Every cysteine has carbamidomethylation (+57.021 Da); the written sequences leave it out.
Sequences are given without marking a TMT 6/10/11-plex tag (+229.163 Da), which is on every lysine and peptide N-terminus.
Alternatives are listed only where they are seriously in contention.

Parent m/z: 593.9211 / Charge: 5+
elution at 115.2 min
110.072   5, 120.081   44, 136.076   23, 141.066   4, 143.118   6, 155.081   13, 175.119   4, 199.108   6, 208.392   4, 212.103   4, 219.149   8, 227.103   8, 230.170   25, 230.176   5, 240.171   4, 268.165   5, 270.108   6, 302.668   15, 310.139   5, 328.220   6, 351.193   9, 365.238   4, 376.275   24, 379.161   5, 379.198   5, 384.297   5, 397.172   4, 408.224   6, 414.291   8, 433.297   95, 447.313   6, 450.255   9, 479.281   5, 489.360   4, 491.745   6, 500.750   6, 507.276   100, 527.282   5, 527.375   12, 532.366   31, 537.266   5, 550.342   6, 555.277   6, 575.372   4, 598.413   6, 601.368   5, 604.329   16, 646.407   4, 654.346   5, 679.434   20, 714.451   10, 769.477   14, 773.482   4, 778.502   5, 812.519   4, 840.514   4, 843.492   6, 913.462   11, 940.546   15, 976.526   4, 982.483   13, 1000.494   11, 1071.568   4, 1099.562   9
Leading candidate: YGGPPPDSVYSGVQPGIGTEVFVGK [good, 90%]
Mods: only the fixed ones
Elemental formula: C131[13C]8H211N29[15N]2O40
Precursor error: +1.8 ppm
Bond coverage: 11 of 24
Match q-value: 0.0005
Residues the ladder does not order: Y1-G2, P5-D7, Y10-E20
Annotated peaks: 507.276 is b3, 433.297 is y2, 120.081 is imm F, 532.366 is y3, 230.170 is intact tag, 376.275 is y1, 136.076 is imm Y, 679.434 is y4, 604.329 is b4, 982.483 is b8-H2O, 155.081 is int GP, 913.462 is b7, 1000.494 is b8, 1099.562 is b9, 450.255 is b2, 555.277 is int PGIGTE, 778.502 is y5, 310.139 is int PPD, 479.281 is a3, 268.165 is int PGI, 212.103 is int GGP, 1071.568 is a9, 365.238 is a1, 397.172 is int PPDS
Likely co-fragmented peptide: ALIAGGGAPEIELALR (3+, m/z 594.02): 175.119 is y1, 414.291 is b2, 527.375 is b3, 598.413 is b4, 601.368 is y5, 714.451 is y6, 769.477 is b7, 840.514 is b8, 843.492 is y7, 940.546 is y8

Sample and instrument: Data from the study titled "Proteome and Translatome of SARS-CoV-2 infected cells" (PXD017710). The sample is from Homo sapiens. Conditions of this sample: run type: fraction series; material: cells; fraction: 5. Digestion was done with trypsin. Instrument used: Q Exactive HF. Fragmentation used: HCD.